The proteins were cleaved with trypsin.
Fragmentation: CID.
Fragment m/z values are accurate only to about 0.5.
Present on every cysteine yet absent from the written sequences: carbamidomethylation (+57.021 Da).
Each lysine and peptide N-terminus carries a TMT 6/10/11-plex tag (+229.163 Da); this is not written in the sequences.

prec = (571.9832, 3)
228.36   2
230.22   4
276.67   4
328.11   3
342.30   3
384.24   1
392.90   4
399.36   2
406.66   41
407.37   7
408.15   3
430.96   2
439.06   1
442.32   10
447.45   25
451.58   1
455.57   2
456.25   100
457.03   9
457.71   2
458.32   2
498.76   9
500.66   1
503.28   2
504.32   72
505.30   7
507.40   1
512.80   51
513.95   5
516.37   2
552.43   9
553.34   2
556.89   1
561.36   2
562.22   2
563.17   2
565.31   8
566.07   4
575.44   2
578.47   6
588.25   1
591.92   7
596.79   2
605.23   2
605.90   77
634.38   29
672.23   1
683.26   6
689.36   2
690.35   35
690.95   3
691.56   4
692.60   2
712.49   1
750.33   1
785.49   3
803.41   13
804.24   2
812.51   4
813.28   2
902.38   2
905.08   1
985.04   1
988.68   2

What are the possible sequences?
ANHMEVLDAGKA
Chance of being right: 99%
Not ruled out: none close

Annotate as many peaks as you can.
m/z 276.67: b3++
m/z 342.30: b4++
m/z 406.66: b5++
m/z 447.45: y2 or b6-H2O++
m/z 456.25: b6++
m/z 504.32: y3
m/z 505.30: y3 isotope
m/z 512.80: b7++
m/z 552.43: b3
m/z 553.34: b3 isotope
m/z 605.90: b9++
m/z 634.38: b10++
m/z 683.26: b4
m/z 690.35: y5
m/z 785.49: y6-H2O
m/z 803.41: y6
m/z 804.24: y6 isotope
m/z 812.51: b5

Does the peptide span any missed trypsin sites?
No cut occurred after K11, so the count is 1.

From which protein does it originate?
Purine nucleoside phosphorylase (Pnp, P23492, Mus musculus), residues 255 to 266.